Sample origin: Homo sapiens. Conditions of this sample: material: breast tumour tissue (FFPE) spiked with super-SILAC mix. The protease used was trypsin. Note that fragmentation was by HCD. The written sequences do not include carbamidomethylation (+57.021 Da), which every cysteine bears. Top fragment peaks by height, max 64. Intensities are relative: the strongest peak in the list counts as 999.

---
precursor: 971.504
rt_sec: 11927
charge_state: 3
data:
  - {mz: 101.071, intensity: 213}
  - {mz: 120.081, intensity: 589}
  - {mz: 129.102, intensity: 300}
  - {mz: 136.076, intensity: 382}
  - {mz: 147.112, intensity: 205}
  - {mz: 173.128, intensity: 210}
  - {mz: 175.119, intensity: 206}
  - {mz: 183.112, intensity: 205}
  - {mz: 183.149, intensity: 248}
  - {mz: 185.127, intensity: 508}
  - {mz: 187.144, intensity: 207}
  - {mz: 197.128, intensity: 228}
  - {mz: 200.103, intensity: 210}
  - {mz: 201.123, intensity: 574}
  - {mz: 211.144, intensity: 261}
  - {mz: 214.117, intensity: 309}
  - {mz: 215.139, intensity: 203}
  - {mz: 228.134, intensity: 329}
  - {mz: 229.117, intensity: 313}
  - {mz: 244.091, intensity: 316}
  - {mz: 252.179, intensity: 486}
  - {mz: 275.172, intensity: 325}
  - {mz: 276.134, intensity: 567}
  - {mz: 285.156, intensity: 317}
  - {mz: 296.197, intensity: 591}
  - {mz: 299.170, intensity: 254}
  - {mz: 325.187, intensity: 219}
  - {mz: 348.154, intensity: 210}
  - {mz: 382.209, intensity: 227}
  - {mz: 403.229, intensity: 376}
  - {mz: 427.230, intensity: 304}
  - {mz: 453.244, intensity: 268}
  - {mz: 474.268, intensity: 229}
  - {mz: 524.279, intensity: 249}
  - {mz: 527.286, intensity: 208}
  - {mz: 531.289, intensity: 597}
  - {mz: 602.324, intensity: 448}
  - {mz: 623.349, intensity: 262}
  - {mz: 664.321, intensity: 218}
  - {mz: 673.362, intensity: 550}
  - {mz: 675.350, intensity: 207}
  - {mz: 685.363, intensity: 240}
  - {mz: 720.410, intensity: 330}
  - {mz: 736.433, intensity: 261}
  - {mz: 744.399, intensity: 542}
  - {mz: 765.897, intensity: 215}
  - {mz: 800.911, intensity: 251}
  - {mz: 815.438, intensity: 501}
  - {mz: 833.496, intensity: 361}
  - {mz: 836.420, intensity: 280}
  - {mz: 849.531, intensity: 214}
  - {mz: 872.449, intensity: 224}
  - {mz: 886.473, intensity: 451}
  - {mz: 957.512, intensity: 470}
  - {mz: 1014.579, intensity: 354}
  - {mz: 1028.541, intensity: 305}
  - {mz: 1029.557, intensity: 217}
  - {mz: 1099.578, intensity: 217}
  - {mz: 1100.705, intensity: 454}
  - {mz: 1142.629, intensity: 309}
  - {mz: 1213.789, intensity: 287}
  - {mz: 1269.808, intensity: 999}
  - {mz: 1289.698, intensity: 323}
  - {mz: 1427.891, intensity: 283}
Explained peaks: 147.112 y1 +K, 275.172 y3 +GA, 403.229 y5 +GA, 474.268 y6 +A, 531.289 y7 +G, 602.324 y8 +A, 673.362 y9 +A, 744.399 y10 +A, 815.438 y11 +A, 886.473 y12 +A, 957.512 y13 +A, 1028.541 y14 +A, 1099.578 y15 +A, 276.134 b2 +FQ, 800.911 b16++, 836.420 b17++ +A, 129.102 y1-H2O, 201.123 y2-NH3, 685.363 b6-NH3, 200.103 internal AAG, 214.117 internal AAA, 285.156 internal AAAA, 101.071 Q immonium, 120.081 F immonium
First choice: FQVDLVSENAGRAAAAAAAAAAAAAAAGAGAGAK (very likely, 90%)
Molecular formula: C123H202N40O42
Theoretical neutral mass: 2911.4900 Da
Intensity explained: 43%
Order not shown by the fragments: F1-Q2, V3-A16, G30-A31, G32-A33